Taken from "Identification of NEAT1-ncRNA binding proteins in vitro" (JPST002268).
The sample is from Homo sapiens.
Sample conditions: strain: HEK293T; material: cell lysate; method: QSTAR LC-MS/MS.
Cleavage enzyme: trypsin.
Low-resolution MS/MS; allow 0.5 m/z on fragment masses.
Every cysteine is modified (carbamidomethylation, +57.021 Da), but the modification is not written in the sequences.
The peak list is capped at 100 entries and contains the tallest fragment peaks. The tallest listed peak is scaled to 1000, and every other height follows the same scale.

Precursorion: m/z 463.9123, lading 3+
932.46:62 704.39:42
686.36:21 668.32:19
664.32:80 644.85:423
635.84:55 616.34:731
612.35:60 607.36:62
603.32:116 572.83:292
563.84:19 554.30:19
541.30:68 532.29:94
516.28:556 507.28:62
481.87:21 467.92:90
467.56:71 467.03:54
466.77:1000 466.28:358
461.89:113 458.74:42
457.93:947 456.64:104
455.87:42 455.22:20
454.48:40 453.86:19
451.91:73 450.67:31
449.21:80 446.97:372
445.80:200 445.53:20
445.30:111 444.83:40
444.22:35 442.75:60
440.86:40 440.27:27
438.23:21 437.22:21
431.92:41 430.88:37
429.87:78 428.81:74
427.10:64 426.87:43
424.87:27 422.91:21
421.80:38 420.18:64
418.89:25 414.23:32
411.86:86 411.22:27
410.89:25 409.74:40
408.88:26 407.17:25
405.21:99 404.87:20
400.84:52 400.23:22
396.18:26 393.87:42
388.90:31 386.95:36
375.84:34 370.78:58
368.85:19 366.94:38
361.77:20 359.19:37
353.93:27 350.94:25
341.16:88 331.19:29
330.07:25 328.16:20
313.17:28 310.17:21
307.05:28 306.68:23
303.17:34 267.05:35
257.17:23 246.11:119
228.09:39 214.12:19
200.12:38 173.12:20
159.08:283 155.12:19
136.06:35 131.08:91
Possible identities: {"QEDKNAMDVIVK": "85%"}
PTMs: none | Explained intensity: 25% | Backbone bonds with an ion: 5 of 11 | Protein match: Deoxyribonuclease gamma (DNASE1L3, Q13609) | Residues: 36-47 | Protein's organism: Homo sapiens | Precursor neutral mass: 1388.715 Da | Stretches of unproven order: Q1-K4, N5-A6, M7-D8, V11-K12
Peak annotations: y2 246.11, y3 359.19, y6 704.39, y8++ 445.30, b8 932.46, b8++ 466.77, b9++ 516.28, b10++ 572.83, y3-H2O 341.16